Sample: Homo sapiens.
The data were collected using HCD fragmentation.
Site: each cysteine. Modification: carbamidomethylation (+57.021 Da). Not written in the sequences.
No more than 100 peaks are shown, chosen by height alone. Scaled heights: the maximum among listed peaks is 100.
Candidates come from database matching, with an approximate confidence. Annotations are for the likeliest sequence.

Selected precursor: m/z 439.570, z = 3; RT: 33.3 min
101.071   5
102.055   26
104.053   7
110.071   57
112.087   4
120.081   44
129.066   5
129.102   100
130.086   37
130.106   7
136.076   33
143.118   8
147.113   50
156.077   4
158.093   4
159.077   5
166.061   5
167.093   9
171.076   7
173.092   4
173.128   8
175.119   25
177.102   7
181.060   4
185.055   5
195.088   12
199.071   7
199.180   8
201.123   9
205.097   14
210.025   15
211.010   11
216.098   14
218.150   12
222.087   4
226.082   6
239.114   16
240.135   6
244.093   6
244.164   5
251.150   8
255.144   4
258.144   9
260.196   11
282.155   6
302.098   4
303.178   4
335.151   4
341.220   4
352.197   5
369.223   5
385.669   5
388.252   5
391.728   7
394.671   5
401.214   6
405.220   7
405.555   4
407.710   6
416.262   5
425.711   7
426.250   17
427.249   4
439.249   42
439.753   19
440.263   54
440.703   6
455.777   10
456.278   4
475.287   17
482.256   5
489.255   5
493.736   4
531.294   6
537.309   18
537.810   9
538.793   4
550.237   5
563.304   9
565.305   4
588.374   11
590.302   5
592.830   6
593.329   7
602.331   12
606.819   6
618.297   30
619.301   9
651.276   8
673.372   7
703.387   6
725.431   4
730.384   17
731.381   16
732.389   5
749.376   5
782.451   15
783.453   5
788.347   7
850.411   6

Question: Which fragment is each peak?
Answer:
immonium E 102.055
immonium H 110.071
y1-H2O 129.102
y1-NH3 130.086
y1-H2O iso1 130.106
immonium Y 136.076
y1 147.113
y2-NH3 201.123
a2 216.098
y2 218.150
b2-H2O 226.082
int(LSG-H2O) 240.135
b2 244.093
int(LSG) 258.144
y4 388.252
y8 2+ 391.728
y9 2+ 455.777
y9 2+ iso1 456.278
y5 475.287
b9 2+ 493.736
y10 2+ 537.309
y10 2+ iso1 537.810
y6 588.374
y11-H2O 2+ 592.830
y11-H2O 2+ iso1 593.329
y7 725.431
y8 782.451
y8 iso1 783.453

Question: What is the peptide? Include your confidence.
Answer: NEYKGHLSGLAK - secure

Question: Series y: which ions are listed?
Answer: y1, y2, y4, y5, y6, y7, y8, y9 and y10.

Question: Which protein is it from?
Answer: Plectin (PLEC, Q15149), residues 912 to 923.

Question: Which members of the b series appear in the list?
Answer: b2 and b9.